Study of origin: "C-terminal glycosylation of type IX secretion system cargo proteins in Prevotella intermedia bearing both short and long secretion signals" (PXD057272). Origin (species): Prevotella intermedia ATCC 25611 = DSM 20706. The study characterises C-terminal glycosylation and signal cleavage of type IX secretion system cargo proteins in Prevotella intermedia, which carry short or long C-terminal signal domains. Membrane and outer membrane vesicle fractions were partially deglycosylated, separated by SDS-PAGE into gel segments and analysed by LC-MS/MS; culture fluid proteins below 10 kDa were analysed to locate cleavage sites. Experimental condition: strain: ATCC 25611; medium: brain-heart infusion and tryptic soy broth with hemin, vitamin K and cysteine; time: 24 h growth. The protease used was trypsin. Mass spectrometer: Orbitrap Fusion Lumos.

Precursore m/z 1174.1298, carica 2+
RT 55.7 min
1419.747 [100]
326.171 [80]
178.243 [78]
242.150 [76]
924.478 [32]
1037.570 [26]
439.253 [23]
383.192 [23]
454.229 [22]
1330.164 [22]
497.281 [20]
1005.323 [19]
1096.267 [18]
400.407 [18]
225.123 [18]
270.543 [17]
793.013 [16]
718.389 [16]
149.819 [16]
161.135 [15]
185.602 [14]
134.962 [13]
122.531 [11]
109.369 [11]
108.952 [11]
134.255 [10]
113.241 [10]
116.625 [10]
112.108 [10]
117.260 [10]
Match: IQFTPDLLPADVIGTQIYSQK
P(correct): 60%
Other candidates: nothing close
Peak assignments: 225.123 b2-17, 242.150 b2, 326.171 internal-PDL, 383.192 internal-PADV, 439.253 internal-PDLL, 924.478 y8, 1037.570 y9, 1419.747 y13